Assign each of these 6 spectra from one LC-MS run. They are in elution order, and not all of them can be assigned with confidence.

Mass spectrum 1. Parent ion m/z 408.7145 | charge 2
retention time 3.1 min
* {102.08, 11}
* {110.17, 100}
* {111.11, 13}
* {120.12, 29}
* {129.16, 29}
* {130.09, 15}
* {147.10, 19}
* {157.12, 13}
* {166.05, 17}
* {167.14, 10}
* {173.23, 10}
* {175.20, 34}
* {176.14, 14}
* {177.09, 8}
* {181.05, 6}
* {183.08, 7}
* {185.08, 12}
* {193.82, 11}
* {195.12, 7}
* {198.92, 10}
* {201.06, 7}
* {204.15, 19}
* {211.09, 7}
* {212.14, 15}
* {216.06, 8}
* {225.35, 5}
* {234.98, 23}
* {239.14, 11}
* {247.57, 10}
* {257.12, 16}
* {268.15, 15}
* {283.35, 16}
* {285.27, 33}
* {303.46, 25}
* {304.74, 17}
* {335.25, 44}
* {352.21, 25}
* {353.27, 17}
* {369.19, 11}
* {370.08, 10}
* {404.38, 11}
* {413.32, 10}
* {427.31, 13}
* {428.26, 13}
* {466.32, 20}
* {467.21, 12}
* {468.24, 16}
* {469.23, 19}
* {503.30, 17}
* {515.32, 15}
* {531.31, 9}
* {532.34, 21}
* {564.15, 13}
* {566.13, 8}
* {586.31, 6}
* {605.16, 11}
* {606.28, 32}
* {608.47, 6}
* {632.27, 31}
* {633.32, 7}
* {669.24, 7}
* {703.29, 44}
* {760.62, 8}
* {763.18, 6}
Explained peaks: no ion series assigned
Top candidate: no confident match

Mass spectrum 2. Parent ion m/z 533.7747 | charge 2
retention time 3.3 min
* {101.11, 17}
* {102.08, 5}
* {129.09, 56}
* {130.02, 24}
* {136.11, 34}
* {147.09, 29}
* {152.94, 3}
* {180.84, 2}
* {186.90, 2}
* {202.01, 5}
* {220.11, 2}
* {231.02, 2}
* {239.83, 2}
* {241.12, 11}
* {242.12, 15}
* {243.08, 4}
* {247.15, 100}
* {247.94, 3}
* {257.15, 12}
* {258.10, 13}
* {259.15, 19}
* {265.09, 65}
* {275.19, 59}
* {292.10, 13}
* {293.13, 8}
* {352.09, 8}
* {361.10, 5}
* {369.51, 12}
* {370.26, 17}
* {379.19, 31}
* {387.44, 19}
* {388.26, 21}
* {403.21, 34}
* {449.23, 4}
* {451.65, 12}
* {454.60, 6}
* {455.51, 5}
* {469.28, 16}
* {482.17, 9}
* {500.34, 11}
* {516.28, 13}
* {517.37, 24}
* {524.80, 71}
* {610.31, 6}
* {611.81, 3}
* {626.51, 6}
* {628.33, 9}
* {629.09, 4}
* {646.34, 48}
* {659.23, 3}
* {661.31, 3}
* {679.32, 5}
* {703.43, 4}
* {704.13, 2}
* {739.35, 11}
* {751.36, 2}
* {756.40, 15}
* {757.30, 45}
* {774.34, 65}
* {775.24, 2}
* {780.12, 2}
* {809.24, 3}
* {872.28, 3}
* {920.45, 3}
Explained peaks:
y1+ 147.09
y2+ 275.19
y3+ 388.26
y4+ 517.37
y4++ 259.15
y5+ 646.34
y6+ 774.34
y7++ 469.28
b2+ 293.13
b5+ 679.32
y1-H2O+ 129.09
y2-H2O+ 257.15
y2-NH3+ 258.10
y3-H2O+ 370.26
y4-NH3+ 500.34
y5-H2O+ 628.33
y6-H2O+ 756.40
b3-H2O+ 403.21
b5-H2O+ 661.31
a2+ 265.09
p-H2O++ 524.80
immonium Y 136.11
Top candidate: EYQEEIKK (very strong)
Chemical formula: C47H75N11O17

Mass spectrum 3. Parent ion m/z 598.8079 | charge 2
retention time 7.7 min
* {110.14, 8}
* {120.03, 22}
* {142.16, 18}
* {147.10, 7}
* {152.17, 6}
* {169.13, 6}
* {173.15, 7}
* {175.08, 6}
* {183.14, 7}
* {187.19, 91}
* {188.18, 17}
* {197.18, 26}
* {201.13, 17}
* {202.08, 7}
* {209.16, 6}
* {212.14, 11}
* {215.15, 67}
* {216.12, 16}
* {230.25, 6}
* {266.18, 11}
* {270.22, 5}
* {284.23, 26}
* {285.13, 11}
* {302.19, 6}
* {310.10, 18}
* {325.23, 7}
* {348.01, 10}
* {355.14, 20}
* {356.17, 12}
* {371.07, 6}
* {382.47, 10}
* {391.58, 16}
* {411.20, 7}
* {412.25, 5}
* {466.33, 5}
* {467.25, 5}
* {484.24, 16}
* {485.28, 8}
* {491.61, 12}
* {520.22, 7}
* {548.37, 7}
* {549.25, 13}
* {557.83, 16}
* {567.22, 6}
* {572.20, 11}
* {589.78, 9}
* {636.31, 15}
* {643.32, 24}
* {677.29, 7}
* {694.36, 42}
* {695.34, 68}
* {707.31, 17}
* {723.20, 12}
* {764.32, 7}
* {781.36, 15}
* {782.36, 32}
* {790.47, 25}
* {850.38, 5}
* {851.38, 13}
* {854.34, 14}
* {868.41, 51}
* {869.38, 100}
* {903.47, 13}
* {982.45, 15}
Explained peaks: no ion series assigned
Top candidate: no reliable match

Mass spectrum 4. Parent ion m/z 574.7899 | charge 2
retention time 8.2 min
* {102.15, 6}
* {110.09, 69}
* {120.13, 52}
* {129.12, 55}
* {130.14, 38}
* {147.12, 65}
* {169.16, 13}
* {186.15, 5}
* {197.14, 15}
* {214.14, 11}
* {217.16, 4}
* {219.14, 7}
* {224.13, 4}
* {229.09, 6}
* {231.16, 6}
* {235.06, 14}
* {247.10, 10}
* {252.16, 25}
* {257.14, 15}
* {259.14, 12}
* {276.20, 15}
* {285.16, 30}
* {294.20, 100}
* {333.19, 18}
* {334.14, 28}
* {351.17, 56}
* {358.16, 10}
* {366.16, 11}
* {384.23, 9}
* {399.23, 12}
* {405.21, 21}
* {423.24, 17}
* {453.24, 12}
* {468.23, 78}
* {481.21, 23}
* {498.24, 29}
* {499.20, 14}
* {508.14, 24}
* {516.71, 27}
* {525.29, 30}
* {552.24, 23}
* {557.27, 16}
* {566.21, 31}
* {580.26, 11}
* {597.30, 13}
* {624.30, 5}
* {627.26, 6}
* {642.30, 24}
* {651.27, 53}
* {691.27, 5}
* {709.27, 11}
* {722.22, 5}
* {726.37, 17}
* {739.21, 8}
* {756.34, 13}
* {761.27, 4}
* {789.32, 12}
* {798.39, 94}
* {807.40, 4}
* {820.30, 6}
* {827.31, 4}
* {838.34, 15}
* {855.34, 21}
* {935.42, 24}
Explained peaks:
y1+ 147.12
y2+ 294.20
y3+ 423.24
y8+ 935.42
y8++ 468.23
b3+ 214.14
b7+ 627.26
b8+ 726.37
b9+ 855.34
y1-H2O+ 129.12
y2-H2O+ 276.20
y3-H2O+ 405.21
y7-NH3+ 789.32
b5-H2O+ 481.21
b8-NH3+ 709.27
b9-NH3+ 838.34
a3+ 186.15
p-H2O++ 566.21
Top candidate: AAAERGAVEM[+15.9949]K (strong)
Chemical formula: C46H81N15O17S

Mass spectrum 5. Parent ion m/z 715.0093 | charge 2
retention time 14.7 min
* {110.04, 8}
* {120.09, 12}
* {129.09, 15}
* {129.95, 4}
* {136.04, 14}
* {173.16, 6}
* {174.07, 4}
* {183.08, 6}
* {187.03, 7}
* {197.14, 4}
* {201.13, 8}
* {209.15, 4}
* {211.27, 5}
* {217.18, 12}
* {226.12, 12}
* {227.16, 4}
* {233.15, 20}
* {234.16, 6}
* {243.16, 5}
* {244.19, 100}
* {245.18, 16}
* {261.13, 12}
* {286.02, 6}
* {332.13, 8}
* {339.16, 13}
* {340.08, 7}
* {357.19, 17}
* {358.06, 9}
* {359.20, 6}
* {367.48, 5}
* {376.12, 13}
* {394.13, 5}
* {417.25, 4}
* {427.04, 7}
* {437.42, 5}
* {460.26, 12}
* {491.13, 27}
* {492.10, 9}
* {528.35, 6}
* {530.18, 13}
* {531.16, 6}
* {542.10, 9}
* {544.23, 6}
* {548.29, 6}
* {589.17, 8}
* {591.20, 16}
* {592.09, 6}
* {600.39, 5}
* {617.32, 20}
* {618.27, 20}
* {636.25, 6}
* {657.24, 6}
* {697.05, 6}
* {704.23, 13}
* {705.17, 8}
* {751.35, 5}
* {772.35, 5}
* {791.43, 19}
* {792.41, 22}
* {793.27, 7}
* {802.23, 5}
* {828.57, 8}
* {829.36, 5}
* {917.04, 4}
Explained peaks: no ion series assigned
Top candidate: none found

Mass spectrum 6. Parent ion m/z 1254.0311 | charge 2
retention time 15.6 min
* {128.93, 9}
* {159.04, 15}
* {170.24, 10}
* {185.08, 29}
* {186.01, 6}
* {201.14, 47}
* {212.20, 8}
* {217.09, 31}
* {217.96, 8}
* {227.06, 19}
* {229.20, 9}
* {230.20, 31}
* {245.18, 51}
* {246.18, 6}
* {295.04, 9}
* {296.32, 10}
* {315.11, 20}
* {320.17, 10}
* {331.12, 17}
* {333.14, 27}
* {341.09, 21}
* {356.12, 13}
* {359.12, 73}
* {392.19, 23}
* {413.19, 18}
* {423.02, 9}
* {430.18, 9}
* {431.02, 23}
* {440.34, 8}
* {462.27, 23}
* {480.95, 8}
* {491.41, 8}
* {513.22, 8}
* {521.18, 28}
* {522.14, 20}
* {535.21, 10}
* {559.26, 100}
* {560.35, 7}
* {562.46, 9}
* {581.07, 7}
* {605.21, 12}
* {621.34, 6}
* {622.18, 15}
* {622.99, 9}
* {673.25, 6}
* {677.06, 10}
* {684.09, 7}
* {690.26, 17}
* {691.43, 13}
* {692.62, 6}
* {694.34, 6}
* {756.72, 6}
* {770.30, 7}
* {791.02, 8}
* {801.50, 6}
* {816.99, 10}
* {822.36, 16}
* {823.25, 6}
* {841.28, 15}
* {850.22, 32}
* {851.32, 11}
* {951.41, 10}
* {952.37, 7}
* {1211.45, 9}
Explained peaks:
y3+ 333.14
y4+ 462.27
y5+ 559.26
y6+ 690.26
y7+ 850.22
y8+ 951.41
b2+ 159.04
b3+ 230.20
b4+ 359.12
y3-H2O+ 315.11
y6-NH3+ 673.25
b3-H2O+ 212.20
b4-H2O+ 341.09
a4+ 331.12
a5+ 430.18
y5+ iso1 560.35
y7+ iso1 851.32
y8+ iso1 952.37
Top candidate: TGAEVPFFETW[+15.9949]M[+15.9949]QTC[+57.0215]MPEEGK (moderate) or TGAEVP[+15.9949]FFETWM[+15.9949]QTC[+57.0215]MPEEGK (very weak)
The doubt is over which residue is modified.

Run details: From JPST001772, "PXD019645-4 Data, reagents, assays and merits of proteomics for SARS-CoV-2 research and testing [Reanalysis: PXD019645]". Cell lysates digested, fractionated, analysed by LC-MS/MS on an Orbitrap Fusion Lumos. The protease used was trypsin. The data come from Orbitrap Fusion Lumos. Fragment m/z values are accurate only to about 0.5.